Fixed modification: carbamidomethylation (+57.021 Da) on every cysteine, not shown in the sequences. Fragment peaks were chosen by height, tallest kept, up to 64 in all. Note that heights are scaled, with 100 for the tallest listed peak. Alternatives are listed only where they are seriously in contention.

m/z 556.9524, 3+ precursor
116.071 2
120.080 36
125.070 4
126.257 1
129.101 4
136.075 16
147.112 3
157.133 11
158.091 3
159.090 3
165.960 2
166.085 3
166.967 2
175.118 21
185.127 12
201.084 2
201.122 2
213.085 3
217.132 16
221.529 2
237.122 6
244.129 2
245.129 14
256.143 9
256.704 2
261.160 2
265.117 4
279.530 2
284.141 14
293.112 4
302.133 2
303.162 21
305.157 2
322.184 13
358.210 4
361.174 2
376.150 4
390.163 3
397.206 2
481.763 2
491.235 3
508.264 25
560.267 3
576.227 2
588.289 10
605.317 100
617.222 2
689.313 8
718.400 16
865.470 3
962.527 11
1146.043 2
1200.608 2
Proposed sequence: LAETYEPFLPWFR
Estimated probability: 0.99
Molecular formula: C83H113N17O20
Theoretical neutral mass: 1667.8348 Da
Precursor error: +0.4 ppm
Matched intensity: 85%
Backbone bonds with an ion: 8 of 12
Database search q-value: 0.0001
Protein's organism: Phaeodactylum tricornutum
Residues whose order the peaks leave open: L1-A2, E3-E6
What each peak is: 120.080 = F immonium, 136.075 = Y immonium, 157.133 = a2, 158.091 = y1-NH3, 159.090 = W immonium, 175.118 = y1, 185.127 = b2, 201.084 = internal-AE, 217.132 = internal-PF-CO, 237.122 = internal-TY-CO, 245.129 = internal-PF, 261.160 = internal-FL, 265.117 = internal-TY, 293.112 = internal-YE, 302.133 = internal-AET, 303.162 = y4²⁺, 305.157 = y2-NH3, 322.184 = y2, 358.210 = internal-PFL, 390.163 = internal-YEP, 397.206 = b4-H2O, 481.763 = y7²⁺, 491.235 = y3-NH3, 508.264 = y3, 560.267 = b5-H2O, 588.289 = y4-NH3, 605.317 = y4, 689.313 = b6-H2O, 718.400 = y5, 865.470 = y6, 962.527 = y7

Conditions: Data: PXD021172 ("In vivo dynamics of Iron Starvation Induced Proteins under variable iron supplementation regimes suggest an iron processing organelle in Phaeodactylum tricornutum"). The analysed material came from Phaeodactylum tricornutum. Experimental condition: material: cells. The digestion used trypsin. Run on Q Exactive Plus.